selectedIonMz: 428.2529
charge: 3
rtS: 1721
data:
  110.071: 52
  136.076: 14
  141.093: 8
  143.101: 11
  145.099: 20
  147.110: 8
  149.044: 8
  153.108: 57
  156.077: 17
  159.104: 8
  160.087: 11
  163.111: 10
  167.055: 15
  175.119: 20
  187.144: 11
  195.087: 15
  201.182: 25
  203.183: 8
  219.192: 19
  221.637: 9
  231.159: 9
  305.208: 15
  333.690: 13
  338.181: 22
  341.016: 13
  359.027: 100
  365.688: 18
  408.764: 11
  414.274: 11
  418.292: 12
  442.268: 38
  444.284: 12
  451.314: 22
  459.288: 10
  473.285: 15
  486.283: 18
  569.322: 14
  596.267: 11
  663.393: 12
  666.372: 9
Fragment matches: y1 at 175.119 | y2 at 338.181 | y4 at 596.267 | b1^2+ at 231.159 | b4^2+ at 408.764 | b5^2+ at 473.285 | immonium Y at 136.076
Assignment: [+304.2054]-RLIEEYR (90%)
Modified residues: an iTRAQ 8-plex tag on the N-terminus | Formula: C50[13C]7H95N16[15N]O16 | Precursor mass error: +1.6 ppm | Share of listed intensity explained: 14% | Bond coverage: 5 of 6 | Residues whose order the peaks leave open: none

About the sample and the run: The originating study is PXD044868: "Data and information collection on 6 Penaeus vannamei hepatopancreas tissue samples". The biological material was derived from Penaeus vannamei. Recorded for this sample: material: hepatopancreas; treatment: white spot syndrome virus infection; time: 12 h post infection. The protein sample was treated with trypsin for digestion. Instrument used: Q Exactive HF.